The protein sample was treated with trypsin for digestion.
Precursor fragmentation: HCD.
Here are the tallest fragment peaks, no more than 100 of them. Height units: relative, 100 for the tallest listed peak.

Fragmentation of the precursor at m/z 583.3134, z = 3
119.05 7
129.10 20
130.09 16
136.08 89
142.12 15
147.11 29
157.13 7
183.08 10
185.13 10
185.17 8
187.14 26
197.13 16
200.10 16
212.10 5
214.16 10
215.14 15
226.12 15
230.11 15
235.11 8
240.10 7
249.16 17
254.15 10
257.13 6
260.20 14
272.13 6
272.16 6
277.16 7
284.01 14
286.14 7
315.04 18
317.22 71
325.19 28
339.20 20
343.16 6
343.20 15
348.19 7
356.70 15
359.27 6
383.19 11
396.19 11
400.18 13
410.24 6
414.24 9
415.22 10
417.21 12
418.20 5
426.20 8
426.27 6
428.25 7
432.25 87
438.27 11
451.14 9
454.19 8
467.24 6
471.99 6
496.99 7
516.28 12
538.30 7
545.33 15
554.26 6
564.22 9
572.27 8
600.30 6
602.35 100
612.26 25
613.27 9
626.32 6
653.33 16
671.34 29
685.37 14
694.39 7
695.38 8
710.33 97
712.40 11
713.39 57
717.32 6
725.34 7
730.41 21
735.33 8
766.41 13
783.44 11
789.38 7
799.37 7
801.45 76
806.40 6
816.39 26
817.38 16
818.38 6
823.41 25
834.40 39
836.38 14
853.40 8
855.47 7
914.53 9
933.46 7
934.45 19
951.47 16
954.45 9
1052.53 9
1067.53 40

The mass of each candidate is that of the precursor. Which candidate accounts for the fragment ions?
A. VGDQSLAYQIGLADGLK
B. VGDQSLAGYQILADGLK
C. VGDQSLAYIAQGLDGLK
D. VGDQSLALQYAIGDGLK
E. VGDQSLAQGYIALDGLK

(C)

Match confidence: almost certain, 99%
Assigned peaks: 129.10 a2+, 130.09 y1-NH3+, 136.08 Y immonium, 147.11 y1+, 157.13 int. LA-CO, 185.13 int. LA, 200.10 int. AQ, 235.11 int. AY, 249.16 int. YI-CO, 257.13 int. AQG, 260.20 y2+, 272.13 b3+, 277.16 int. YI, 286.14 int. GLD, 317.22 y3+, 343.16 int. GLDG, 348.19 int. LAY, 356.70 y7-H2O++, 400.18 b4+, 414.24 y4-H2O+, 415.22 y4-NH3+, 432.25 y4+, 545.33 y5+, 600.30 b6+, 602.35 y6+, 653.33 b7-H2O+, 671.34 b7+, 712.40 y7-H2O+, 713.39 y7-NH3+, 730.41 y7+, 783.44 y8-H2O+, 801.45 y8+, 806.40 a8+, 816.39 b8-H2O+, 834.40 b8+, 914.53 y9+